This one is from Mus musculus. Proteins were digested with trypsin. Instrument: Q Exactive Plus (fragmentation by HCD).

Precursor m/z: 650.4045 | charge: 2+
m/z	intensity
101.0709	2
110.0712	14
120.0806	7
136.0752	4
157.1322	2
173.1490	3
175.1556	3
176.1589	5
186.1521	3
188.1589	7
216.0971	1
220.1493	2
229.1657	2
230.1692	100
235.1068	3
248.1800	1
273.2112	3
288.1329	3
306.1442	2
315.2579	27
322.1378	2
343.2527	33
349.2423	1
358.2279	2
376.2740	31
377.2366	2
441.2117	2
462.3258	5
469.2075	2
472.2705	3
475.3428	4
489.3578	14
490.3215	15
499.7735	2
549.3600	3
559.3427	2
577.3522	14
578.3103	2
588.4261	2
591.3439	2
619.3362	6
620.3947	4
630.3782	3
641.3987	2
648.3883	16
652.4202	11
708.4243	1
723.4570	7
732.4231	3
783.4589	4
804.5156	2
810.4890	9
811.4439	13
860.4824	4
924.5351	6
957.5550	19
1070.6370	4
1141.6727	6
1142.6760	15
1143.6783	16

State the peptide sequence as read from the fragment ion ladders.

The precursor at m/z 650.4045 with charge 2+ has a neutral mass of 1298.794 Da.

From the C-terminus, the y series, with water plus one proton (19.018) as its origin:
y1 376.2740: +357.2562 = K(+229.16)
y2 489.3578: +113.0838 = L/I
y3 652.4202: +163.0624 = Y
y4 723.4570: +71.0368 = A
y5 810.4890: +87.0320 = S
y6 957.5550: +147.0660 = F
Step from the final y ion to the whole peptide (MH+): 342.25 = L/I with the terminal +229.16

The b-ion series, read from the N-terminus, with a start of 1.007 (one proton):
b1 343.2527: +342.2454 = L/I with the terminal +229.16
b2 490.3215: +147.0688 = F
b3 577.3522: +87.0307 = S
b4 648.3883: +71.0361 = A
b5 811.4439: +163.0556 = Y
b6 924.5351: +113.0912 = L/I
Taking water and the last b ion from MH+ leaves 357.26 = K(+229.16)

matched_peptide = [TMT6plex]-IFSAYIK[TMT6plex]; calculated_mass = 1298.800 Da. The ladders do not distinguish L from I.

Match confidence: 0.99
Annotated peaks: 120.08 (Imm-F), 136.08 (Imm-Y), 230.17 (cleaved tag), 235.11 (int. FS), 288.13 (int. FSA-H2O), 306.14 (int. FSA), 315.26 (a(1)), 322.14 (int. SAY), 343.25 (b(1)), 376.27 (y(1)), 462.33 (a(2)), 469.21 (int. FSAY), 489.36 (y(2)), 490.32 (b(2)), 549.36 (a(3)), 559.34 (b(3)-H2O), 577.35 (b(3)), 620.39 (a(4)), 630.38 (b(4)-H2O), 641.40 (precursor-H2O^2), 648.39 (b(4)), 652.42 (y(3)), 723.46 (y(4)), 783.46 (a(5)), 810.49 (y(5)), 811.44 (b(5)), 924.54 (b(6)), 957.56 (y(6))